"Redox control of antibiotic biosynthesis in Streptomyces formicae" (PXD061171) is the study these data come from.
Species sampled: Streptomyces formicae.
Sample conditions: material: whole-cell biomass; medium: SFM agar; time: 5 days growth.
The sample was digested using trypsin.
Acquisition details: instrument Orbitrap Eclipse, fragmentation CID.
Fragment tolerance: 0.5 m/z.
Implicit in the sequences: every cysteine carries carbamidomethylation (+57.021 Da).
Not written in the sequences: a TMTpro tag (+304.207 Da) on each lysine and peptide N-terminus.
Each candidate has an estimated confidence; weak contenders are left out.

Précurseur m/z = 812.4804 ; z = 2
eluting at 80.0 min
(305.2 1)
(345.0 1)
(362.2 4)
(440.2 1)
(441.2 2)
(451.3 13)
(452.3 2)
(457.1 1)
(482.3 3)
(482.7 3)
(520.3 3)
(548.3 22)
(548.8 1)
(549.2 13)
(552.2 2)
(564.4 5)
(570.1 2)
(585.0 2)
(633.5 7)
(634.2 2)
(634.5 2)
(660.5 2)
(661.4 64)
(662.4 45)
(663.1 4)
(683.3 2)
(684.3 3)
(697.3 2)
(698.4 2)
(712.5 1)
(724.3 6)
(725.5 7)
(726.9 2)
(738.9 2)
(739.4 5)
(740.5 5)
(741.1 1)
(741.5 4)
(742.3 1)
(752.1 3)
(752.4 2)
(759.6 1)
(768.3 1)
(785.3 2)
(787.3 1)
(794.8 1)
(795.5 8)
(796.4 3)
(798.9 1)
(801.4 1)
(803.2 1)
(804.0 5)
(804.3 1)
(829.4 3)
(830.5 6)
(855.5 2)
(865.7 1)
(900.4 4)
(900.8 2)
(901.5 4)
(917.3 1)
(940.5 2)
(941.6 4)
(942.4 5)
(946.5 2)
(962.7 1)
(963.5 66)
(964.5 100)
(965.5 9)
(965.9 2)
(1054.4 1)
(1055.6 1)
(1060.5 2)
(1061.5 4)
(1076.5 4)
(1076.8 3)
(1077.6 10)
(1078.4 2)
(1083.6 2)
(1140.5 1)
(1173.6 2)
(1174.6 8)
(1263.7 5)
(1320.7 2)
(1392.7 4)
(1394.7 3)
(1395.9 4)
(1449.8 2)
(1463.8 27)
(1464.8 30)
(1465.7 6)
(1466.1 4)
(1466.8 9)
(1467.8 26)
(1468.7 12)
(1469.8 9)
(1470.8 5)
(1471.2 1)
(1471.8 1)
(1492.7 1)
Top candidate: GWIPAACLK, 0.99
Modifications: only the fixed ones
Elemental formula: C63[13C]14H124N14[15N]4O17S
Calculated mass: 1622.9464 Da
Explained intensity: 31%
Backbone bonds with an ion: 7 of 8
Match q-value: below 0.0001
From protein: Secreted protein (KY5_5677c, A0A291QGY2)
Residues: 107-115
Fragment ions: 451.3 is y1, 564.4 is y2, 724.3 is y3, 795.5 is y4, 963.5 is y6, 482.3 is y6++, 362.2 is b1, 548.3 is b2, 661.4 is b3, 829.4 is b5, 900.4 is b6, 1173.6 is b8, 520.3 is a2, 633.5 is a3, 452.3 is y1 iso1, 796.4 is y4 iso1